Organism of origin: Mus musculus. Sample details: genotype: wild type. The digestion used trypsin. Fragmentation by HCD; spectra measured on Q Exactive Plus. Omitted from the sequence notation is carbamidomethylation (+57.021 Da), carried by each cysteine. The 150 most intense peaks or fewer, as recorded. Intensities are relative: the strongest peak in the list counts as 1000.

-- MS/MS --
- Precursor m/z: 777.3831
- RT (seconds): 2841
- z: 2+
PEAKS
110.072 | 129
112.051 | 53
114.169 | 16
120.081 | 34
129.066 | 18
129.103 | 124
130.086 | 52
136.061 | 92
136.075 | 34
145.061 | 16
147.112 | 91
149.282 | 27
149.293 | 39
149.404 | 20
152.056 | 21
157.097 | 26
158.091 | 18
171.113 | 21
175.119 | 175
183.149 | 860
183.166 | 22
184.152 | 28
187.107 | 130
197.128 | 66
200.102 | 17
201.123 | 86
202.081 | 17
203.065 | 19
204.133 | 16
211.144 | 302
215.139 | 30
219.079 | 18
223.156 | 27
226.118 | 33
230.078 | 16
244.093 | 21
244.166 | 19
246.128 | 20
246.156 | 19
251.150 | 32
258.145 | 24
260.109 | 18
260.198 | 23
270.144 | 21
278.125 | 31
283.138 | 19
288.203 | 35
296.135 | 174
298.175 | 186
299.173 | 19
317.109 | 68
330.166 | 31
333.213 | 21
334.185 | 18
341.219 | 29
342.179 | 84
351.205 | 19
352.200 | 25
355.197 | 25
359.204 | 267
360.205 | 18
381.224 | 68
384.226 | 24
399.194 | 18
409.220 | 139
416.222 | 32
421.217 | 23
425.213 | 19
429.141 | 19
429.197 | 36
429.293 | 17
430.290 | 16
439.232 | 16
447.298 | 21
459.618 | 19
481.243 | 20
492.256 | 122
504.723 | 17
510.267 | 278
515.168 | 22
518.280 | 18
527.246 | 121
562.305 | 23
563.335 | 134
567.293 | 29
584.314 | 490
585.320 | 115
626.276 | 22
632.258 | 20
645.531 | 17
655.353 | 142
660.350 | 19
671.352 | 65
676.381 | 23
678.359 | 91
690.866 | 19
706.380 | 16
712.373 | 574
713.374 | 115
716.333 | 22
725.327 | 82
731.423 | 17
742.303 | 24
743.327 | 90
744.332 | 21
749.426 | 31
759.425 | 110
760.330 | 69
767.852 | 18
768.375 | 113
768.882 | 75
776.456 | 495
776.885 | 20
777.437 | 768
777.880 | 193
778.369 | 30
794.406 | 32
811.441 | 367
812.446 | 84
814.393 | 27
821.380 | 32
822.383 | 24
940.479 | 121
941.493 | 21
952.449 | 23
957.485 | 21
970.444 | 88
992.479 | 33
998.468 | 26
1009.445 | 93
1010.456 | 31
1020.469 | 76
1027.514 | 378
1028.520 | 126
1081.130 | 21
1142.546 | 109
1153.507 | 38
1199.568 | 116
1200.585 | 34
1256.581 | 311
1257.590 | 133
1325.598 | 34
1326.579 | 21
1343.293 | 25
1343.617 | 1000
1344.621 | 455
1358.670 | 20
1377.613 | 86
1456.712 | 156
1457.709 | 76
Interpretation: PLSGGDSEVGAPQPSR, probability 0.99
Formula: C64H104N20O25 | Theoretical neutral mass: 1552.7481 Da | Matched intensity: 59% | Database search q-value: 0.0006 | Protein match: Protein bassoon (Bsn, O88737) | Protein's organism: Mus musculus | Precursor neutral mass: 1552.752 Da | Order not fixed by the main ion series: P12-Q13, P14-S15
Fragment assignments: 129.066 [int. GA]; 129.103 [int. VG-CO]; 145.061 [int. SG]; 157.097 [int. VG]; 158.091 [y1-NH3]; 175.119 [y1]; 183.149 [a2]; 184.152 [a2 13C]; 201.123 [int. LS]; 202.081 [int. SGG]; 203.065 [int. DS]; 211.144 [b2]; 226.118 [int. PQ]; 230.078 [int. GGD]; 258.145 [int. LSG]; 298.175 [b3]; 317.109 [int. SGGD]; 342.179 [y3-NH3]; 355.197 [b4]; 359.204 [y3]; 360.205 [y3 13C]; 527.246 [b6]; 567.293 [y5-NH3]; 584.314 [y5]; 585.320 [y5 13C]; 655.353 [y6]; 712.373 [y7]; 713.374 [y7 13C]; 743.327 [b8]; 744.332 [b8 13C]; 768.375 [precursor-H2O++]; 768.882 [precursor-H2O++ 13C]; 794.406 [y8-NH3]; 811.441 [y8]; 812.446 [y8 13C]; 940.479 [y9]; 970.444 [b11]; 1027.514 [y10]; 1028.520 [y10 13C]; 1142.546 [y11]; 1199.568 [y12]; 1256.581 [y13]; 1257.590 [y13 13C]; 1325.598 [y14-H2O]; 1326.579 [y14-NH3]; 1343.617 [y14]; 1344.621 [y14 13C]; 1456.712 [y15]; 1457.709 [y15 13C]